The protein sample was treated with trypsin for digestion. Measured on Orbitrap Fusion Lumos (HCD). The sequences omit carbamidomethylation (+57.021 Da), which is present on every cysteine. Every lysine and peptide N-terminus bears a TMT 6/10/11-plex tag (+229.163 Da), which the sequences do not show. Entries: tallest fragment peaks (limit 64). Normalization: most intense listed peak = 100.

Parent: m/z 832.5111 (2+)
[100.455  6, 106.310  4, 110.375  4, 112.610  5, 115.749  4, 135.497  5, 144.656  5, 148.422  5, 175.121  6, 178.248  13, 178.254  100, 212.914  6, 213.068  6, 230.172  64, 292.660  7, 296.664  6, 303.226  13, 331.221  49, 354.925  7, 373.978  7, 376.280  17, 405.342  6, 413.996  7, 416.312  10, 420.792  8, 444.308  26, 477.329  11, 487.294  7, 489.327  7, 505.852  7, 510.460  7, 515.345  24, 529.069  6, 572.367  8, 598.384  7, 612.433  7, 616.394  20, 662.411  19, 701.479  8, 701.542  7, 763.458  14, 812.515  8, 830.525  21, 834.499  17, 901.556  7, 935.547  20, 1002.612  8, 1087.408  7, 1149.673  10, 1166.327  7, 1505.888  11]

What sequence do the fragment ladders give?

A precursor at m/z 832.5111 with charge 2+ means a neutral mass of 1663.008 Da.

y series, C-terminal end first, starting from the mass of water plus a proton (19.018):
y1 376.280: +357.262 = K(+229.16)
y2 477.329: +101.049 = T
y4 662.411: +185.082 = maybe A + N, or G + Q; order not shown
y5 763.458: +101.047 = T
y6 834.499: +71.041 = A
y7 935.547: +101.048 = T
y9 1149.673: +214.126 = maybe L/I + T; order not shown
End of the y ladder to MH+: 514.34 = a gap, not read here

b ladder from the N-terminus, baseline proton = 1.007:
b1 331.221: +330.214 = T with the terminal +229.16
b2 444.308: +113.087 = L/I
b3 515.345: +71.037 = A
b4 616.394: +101.049 = T
b6 830.525: +214.131 = maybe L/I + T; order not shown
b8 1002.612: +172.087 = maybe A + T; order not shown

The complement of y 935.547 lies 113.08 from b 616.394: L/I

Partial sequence: TLATLTAT<gap 185.082>TK. L stands for leucine or isoleucine, which have the same mass.

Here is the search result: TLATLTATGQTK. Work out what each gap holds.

Gap 185.082 -> GQ (185.080)
Total: 1662.992 Da calculated, 1663.008 Da from the precursor.

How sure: 0.99
Peaks accounted for: 230.17 is intact tag, 331.22 is b1, 444.31 is b2, 515.35 is b3, 830.53 is b6, 616.39 is b4, 935.55 is y7, 662.41 is y4, 834.50 is y6, 376.28 is y1, 763.46 is y5, 303.23 is a1, 477.33 is y2, 416.31 is a2, 1149.67 is y9, 1002.61 is b8, 812.52 is b6-H2O, 598.38 is b4-H2O